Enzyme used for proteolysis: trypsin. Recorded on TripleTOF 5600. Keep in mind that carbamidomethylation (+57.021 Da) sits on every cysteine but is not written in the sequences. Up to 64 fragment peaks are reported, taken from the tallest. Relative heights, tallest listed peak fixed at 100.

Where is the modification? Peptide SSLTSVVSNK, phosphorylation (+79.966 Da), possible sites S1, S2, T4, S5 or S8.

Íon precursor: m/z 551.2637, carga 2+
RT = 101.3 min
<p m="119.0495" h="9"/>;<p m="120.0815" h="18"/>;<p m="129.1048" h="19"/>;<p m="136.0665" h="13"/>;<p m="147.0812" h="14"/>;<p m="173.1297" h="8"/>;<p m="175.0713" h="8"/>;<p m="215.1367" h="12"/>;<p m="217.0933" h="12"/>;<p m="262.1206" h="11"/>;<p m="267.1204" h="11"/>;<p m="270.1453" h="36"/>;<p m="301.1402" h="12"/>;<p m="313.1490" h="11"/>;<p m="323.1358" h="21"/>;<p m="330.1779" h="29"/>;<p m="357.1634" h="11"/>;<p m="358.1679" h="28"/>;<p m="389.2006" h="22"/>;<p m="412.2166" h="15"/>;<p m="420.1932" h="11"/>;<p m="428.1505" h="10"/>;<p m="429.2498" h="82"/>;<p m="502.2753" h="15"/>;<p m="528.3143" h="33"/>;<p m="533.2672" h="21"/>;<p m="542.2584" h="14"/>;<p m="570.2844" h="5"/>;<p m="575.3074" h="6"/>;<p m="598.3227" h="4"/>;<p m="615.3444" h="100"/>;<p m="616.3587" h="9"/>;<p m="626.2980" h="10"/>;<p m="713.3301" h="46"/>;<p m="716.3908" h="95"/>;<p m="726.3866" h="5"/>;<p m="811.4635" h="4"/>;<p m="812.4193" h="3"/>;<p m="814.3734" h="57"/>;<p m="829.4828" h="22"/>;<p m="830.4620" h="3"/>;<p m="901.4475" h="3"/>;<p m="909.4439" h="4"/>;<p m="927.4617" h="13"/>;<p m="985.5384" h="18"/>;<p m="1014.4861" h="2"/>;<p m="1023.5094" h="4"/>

The assignment to S8 agrees with y3+ at 428.1505, b6+ at 575.3074 and y5+ at 626.2980, while the assignment to S5 does not. The signal assigned to y6++ at 357.1634, b4+ at 389.2006 and y6+ at 713.3301 is compatible with S8 and not with T4. Compatible with b4+ at 389.2006, y6+ at 713.3301 and y7+ at 814.3734: S8. Not compatible: S2. Site: S8. Peptide: SSLTSVVS[+79.9663]NK.

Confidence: 99%
Peak annotations: 175.0713 -> b2+, 270.1453 -> b3-H2O+, 330.1779 -> y3-H3PO4+, 357.1634 -> y6++, 389.2006 -> b4+, 428.1505 -> y3+, 429.2498 -> y4-H3PO4+, 502.2753 -> precursor-H3PO4++, 528.3143 -> y5-H3PO4+, 542.2584 -> precursor-H2O++, 575.3074 -> b6+, 615.3444 -> y6-H3PO4+, 626.2980 -> y5+, 713.3301 -> y6+, 716.3908 -> y7-H3PO4+, 814.3734 -> y7+, 829.4828 -> y8-H3PO4+, 909.4439 -> y8-H2O+, 927.4617 -> y8+, 1014.4861 -> y9+